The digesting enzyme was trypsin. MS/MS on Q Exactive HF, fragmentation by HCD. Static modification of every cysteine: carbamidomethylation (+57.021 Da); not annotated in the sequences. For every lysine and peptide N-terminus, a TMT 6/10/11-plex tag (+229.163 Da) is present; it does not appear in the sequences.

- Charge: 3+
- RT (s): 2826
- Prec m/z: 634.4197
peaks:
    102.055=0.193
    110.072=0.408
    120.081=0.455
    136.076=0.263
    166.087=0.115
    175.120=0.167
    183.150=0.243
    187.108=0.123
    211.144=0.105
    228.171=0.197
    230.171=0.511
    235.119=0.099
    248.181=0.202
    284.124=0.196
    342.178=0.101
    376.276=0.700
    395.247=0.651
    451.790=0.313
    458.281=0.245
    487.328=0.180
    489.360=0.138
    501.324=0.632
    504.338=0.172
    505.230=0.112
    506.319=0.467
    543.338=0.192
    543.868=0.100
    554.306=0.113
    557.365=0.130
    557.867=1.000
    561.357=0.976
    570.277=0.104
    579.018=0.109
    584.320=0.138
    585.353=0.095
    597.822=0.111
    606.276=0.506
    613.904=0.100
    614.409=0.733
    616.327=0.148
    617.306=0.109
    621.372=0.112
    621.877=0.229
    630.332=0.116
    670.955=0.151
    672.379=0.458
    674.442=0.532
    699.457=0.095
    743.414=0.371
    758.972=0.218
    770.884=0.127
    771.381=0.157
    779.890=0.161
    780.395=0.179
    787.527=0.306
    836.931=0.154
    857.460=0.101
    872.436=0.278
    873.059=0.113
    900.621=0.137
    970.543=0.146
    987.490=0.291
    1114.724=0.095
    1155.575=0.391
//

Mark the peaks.
b6++: 557.87
y3: 561.36
b7++: 614.41
y1: 376.28
b3++: 395.25
b5++: 501.32
y4: 674.44
intact tag: 230.17
b4++: 451.79
y5: 787.53
y2: 504.34
b8++: 670.96
b9++: 699.46
b6: 1114.72

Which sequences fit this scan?
KSDIVLLLGQK
Probability correct: 98%